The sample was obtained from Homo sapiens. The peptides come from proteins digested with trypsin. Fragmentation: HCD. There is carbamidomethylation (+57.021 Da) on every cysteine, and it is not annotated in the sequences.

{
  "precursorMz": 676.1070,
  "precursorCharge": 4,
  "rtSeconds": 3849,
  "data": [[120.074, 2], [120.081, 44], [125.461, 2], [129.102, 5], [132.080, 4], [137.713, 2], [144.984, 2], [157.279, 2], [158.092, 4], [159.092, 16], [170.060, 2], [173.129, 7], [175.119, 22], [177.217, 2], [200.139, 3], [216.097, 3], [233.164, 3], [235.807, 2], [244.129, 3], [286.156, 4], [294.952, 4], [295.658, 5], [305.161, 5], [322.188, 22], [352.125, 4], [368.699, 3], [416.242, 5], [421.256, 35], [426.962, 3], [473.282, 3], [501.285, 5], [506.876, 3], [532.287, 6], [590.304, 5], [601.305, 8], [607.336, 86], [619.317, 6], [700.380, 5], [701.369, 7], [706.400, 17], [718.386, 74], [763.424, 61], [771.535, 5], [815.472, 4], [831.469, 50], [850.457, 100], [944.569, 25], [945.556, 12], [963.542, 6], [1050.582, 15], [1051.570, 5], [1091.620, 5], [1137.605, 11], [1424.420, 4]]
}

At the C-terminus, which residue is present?
Arginine, written R.

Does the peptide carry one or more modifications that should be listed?
No.

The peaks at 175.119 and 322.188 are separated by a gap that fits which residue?
The peaks are 147.069 apart, matching phenylalanine (F) with residue mass 147.068.

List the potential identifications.
#1 KNAFASVILFGTNNSSSISGVWVFR, 99%

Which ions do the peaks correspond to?
175.12: y1
322.19: y2
421.26: y3
607.34: y4
706.40: y5
763.42: y6
850.46: y7
963.54: y8
1050.58: y9
1137.61: y10
532.29: b5
619.32: b6
718.39: b7
831.47: b8
416.24: b8²⁺
1091.62: b10
158.09: y1-NH3
305.16: y2-NH3
590.30: y4-NH3
295.66: y4-NH3²⁺
601.31: b6-H2O
700.38: b7-H2O
701.37: b7-NH3
216.10: int(TN)
244.13: int(SGV)
286.16: int(VW)
120.08: Imm-F
159.09: Imm-W

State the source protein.
Elongation factor 1-gamma (EEF1G, P26641), residues 354 to 378.